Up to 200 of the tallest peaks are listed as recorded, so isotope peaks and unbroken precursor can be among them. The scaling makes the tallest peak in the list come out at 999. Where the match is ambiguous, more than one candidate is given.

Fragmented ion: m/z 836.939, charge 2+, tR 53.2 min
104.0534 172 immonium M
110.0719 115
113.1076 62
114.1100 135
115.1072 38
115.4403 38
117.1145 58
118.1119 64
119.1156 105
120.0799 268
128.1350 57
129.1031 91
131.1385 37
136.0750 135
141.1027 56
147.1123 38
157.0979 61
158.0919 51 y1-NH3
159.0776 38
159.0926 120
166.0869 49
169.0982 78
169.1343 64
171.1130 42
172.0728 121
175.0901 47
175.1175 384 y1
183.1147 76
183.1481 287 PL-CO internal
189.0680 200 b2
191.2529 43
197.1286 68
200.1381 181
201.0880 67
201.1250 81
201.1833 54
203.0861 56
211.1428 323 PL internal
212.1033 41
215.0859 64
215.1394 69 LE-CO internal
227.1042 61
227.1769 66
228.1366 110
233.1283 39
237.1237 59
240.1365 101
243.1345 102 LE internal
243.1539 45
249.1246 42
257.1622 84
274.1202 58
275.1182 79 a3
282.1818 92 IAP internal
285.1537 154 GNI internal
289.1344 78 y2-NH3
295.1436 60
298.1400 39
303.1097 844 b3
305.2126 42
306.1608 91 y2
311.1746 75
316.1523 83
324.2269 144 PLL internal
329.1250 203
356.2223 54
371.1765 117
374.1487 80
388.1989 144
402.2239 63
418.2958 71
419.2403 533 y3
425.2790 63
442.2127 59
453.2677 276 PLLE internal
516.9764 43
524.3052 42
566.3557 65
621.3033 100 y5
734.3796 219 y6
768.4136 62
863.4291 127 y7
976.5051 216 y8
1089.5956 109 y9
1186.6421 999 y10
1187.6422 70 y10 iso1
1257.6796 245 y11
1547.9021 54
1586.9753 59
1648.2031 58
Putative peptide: MGNIAPLLEISDLMR 99%
Molecular formula: C72H125N19O22S2; Theoretical neutral mass: 1671.8688 Da; Bond coverage: 12 of 14; Measured neutral mass: 1671.863 Da

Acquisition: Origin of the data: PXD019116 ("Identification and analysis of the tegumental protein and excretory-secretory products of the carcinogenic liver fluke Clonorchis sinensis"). The study covers Rattus norvegicus and Clonorchis sinensis. Proteome characterisation of adult Clonorchis sinensis liver flukes, a carcinogenic parasite, to find excretory-secretory products, tegument proteins and outer surface proteins. Three fractions were each analysed once: 6-h culture supernatant, sequentially extracted tegument, and surface-biotinylated proteins purified by streptavidin. Conditions of this sample: time: adult stage. The digesting enzyme was trypsin. Measurements were performed with LTQ Orbitrap Elite as the instrument.